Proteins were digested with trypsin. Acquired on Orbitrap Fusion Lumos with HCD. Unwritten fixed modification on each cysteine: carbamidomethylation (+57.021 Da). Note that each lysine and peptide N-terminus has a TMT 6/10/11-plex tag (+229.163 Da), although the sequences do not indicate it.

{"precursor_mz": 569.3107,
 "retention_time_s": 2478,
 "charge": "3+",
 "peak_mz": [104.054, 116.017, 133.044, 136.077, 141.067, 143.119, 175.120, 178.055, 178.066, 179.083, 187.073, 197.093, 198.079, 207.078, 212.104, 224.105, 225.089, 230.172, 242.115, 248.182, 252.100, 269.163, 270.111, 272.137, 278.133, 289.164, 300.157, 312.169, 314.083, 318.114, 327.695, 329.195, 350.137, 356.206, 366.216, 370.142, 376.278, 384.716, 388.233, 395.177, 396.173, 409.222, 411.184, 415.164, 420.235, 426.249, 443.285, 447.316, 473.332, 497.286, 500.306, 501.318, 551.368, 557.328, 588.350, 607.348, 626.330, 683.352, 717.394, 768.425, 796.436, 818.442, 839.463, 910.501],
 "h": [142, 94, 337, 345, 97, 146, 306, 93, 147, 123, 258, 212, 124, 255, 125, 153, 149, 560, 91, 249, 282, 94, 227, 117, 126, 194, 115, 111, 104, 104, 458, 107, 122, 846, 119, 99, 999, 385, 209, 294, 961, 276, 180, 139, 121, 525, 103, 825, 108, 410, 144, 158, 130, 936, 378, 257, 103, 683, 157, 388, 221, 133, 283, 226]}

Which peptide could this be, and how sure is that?
* AAAGGPGGAALGEAPPGR	very high, 99%

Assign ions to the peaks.
  175.12 y1
  212.10 internal GGP
  230.17 whole tag
  300.16 internal LGE
  312.17 y3-NH3
  329.20 y3
  409.22 y4-NH3
  426.25 y4
  443.29 b3
  497.29 y5
  500.31 b4
  557.33 b5
  626.33 y6
  683.35 y7
  768.43 b8
  796.44 y8
  839.46 b9
  910.50 b10

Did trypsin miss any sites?
No site was missed.

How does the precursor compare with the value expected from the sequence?
The calculated m/z comes out at 569.3110, for an error of -0.4 ppm.